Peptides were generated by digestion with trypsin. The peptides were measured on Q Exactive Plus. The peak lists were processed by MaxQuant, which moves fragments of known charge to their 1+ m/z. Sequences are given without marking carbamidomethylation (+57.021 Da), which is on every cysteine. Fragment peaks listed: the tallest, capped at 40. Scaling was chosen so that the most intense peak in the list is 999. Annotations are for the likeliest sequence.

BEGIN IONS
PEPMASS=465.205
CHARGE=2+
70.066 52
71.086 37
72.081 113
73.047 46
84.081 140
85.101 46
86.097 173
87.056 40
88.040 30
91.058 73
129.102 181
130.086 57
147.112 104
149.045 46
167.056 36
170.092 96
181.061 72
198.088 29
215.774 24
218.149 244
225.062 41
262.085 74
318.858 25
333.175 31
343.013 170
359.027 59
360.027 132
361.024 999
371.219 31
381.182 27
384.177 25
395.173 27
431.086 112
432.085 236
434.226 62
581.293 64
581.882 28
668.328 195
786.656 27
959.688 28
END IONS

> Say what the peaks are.
147.112,y1
218.149,y2
333.175,y3
434.226,y4
581.293,y5
668.328,y6
262.085,b2
129.102,y1-H2O
130.086,y1-NH3
198.088,b2-CH4SO
87.056,a1
84.081,immonium K-NH3
88.040,immonium D

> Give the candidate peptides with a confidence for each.
#1 NM(ox)SFTDAK: near certain, 99%

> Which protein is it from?
DUF4197 domain-containing protein (SAMN05444388_10568, A0A1M5NN67), residues 124 to 131; it is shared, with other genes numbering 1.